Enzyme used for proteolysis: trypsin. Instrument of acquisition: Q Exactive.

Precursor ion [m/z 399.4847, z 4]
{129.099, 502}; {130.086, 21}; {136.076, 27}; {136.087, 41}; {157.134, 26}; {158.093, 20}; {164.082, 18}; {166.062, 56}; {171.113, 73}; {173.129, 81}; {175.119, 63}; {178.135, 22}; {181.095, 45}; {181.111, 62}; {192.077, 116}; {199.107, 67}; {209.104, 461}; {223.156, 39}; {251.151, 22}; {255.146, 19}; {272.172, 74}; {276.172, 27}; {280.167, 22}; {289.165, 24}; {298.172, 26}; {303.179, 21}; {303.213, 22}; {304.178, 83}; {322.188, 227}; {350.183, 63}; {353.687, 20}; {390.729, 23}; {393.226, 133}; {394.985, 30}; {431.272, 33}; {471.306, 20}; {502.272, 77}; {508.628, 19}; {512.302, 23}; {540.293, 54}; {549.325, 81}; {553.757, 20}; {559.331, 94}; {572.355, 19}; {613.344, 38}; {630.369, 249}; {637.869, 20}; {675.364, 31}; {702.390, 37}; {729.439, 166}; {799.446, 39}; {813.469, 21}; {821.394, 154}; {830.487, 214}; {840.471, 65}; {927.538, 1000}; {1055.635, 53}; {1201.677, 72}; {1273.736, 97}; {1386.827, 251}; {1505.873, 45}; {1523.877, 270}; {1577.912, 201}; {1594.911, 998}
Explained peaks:
130.086 y1-NH3
171.113 internal VA
181.111 a2
199.107 internal PT
209.104 b2
223.156 internal HI-CO
251.151 internal HI
276.172 internal FK
280.167 y4(2+)
303.213 y2
304.178 b3-H2O
322.188 b3
393.226 b4
394.985 precursor-H2O(4+)
431.272 y3
508.628 y13(3+)
512.302 a5
540.293 b5
559.331 y4
613.344 y5-NH3
630.369 y5
729.439 y6
813.469 y7-NH3
830.487 y7
927.538 y8
1055.635 y9
1273.736 y11
1386.827 y12
1505.873 y13-H2O
1523.877 y13
1594.911 precursor
Candidates:
1. AHIAFKPTVAQQRK: almost certain
Modified residues: none
Precursor error: -0.4 ppm
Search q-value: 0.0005
Residues the ladder does not order: R13-K14